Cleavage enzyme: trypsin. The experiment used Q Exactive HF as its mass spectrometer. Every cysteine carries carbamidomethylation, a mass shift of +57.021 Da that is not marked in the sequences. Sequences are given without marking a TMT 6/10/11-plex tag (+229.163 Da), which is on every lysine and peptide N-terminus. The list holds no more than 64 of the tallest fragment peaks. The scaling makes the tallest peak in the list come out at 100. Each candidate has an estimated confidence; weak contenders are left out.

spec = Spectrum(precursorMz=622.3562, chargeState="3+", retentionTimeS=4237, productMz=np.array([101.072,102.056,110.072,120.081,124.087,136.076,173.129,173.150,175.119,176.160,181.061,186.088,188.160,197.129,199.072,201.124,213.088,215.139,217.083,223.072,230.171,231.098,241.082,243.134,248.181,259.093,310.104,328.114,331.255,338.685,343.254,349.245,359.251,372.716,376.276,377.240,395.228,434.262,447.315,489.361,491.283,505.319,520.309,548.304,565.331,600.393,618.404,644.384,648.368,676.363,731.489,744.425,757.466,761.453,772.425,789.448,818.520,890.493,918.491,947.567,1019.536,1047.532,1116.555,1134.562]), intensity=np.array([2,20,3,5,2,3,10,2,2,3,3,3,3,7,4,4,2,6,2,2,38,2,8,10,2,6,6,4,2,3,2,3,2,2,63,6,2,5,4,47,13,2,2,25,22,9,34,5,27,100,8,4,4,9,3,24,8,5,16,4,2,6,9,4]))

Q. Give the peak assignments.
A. 376.276 y(1), 489.361 y(2), 618.404 y(3), 731.489 y(4), 818.520 y(5), 947.567 y(6), 377.240 b(1), 434.262 b(2), 491.283 b(3), 548.304 b(4), 676.363 b(5), 789.448 b(6), 918.491 b(7), 1047.532 b(8), 1134.562 b(9), 359.251 y(1)-NH3, 600.393 y(3)-H2O, 772.425 b(6)-NH3, 1116.555 b(9)-H2O, 349.245 a(1), 520.309 a(4), 648.368 a(5), 761.453 a(6), 890.493 a(7), 1019.536 a(8), 173.129 internal SL-CO, 186.088 internal GQ, 199.072 internal ES-H2O, 201.124 internal SL, 215.139 internal LE-CO, 217.083 internal ES, 231.098 internal EE-CO, 241.082 internal EE-H2O, 243.134 internal LE, 259.093 internal EE, 101.072 imm. Q, 102.056 imm. E, 120.081 imm. F, 230.171 whole tag

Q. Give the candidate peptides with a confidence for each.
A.
1) FGGGQLEESLELK (prob. 0.99)

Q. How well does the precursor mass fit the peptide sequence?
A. By calculation the m/z is 622.3522, which means an error of +6.4 ppm.